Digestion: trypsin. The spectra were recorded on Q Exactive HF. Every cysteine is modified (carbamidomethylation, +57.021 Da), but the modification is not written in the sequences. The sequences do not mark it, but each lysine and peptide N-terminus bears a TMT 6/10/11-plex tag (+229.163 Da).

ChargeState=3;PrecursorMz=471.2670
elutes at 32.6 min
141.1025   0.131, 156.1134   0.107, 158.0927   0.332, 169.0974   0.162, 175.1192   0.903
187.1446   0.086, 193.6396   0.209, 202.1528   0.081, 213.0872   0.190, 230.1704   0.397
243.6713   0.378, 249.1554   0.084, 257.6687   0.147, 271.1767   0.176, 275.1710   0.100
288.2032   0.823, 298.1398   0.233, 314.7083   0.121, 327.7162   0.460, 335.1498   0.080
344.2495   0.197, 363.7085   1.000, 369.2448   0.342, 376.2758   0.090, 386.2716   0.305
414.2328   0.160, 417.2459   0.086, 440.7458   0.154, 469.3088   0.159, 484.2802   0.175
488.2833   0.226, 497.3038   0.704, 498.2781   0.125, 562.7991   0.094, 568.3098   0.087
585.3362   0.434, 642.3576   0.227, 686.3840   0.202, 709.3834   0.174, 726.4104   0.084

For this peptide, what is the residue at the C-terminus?
Arginine (R)

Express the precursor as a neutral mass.
Result 1410.779 Da; calc: (m/z − 1.00728) × 3.

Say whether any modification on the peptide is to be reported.
None.

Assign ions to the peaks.
175.1192 = y1 +R, 288.2032 = y2 +L, 417.2459 = y3 +E, 488.2833 = y4 +A, 585.3362 = y5 +P, 686.3840 = y6 +T, 386.2716 = b1 +R, 193.6396 = b1 2+, 257.6687 = b2 2+ +Q, 726.4104 = b4 +PD, 363.7085 = b4 2+, 414.2328 = b5 2+ +T, 498.2781 = b7 2+ +PA, 562.7991 = b8 2+ +E, 158.0927 = y1-NH3, 271.1767 = y2-NH3, 568.3098 = y5-NH3, 497.3038 = b2-NH3, 249.1554 = b2-NH3 2+, 709.3834 = b4-NH3, 141.1025 = internal PA-CO, 169.0974 = internal PA, 213.0872 = internal PD, 298.1398 = internal PAE, 230.1704 = tag ion

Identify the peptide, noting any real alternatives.
RQPDTPAELR
Probability: 0.99

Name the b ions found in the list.
b1, b2, b4, b5, b7 and b8.

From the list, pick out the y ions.
y1, y2, y3, y4, y5 and y6.

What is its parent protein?
Maleylacetoacetate isomerase (Gstz1, Q9WVL0), residues 206 to 215.

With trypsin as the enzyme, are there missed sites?
1, on the C-terminal side of R1.